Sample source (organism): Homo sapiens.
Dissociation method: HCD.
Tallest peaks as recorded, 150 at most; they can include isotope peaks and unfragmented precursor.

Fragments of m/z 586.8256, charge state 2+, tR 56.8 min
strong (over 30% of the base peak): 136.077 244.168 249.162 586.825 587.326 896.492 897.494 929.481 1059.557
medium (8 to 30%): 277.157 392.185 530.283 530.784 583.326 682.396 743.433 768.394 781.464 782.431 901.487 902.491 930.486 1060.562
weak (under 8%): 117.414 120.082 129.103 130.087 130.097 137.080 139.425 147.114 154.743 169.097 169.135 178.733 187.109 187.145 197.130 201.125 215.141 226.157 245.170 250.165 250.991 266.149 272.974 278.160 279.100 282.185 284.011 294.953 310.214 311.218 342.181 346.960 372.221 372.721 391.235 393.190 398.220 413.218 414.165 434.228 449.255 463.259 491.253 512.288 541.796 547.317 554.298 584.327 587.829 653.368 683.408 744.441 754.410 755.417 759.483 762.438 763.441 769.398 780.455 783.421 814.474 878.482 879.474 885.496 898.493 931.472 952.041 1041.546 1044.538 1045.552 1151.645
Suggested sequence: IYDVKYLMK
ID confidence: 0.99
Runners-up: n/a
Calculated mass: 1171.6311 Da
Explained intensity: 69%
Cleavages seen: 7 of 8
Neutral mass: 1171.637 Da
Labelled peaks:
- 129.103: y_1-18
- 130.087: y_1-17
- 136.077: imm Y
- 137.080: imm Y isotope
- 147.114: y_1
- 249.162: a_2
- 250.165: a_2 isotope
- 277.157: b_2
- 278.160: b_2 isotope
- 279.100: internal YD
- 391.235: y_3
- 392.185: b_3
- 393.190: b_3 isotope
- 463.259: a_4
- 491.253: b_4
- 530.283: y_8^2
- 530.784: y_8^2 isotope
- 554.298: y_4
- 586.825: parent^2
- 587.326: parent^2 isotope
- 587.829: parent^2 2nd isotope
- 682.396: y_5
- 781.464: y_6
- 878.482: b_7-17
- 879.474: y_7-17
- 896.492: y_7
- 897.494: y_7 isotope
- 898.493: y_7 2nd isotope
- 1041.546: y_8-18
- 1059.557: y_8
- 1060.562: y_8 isotope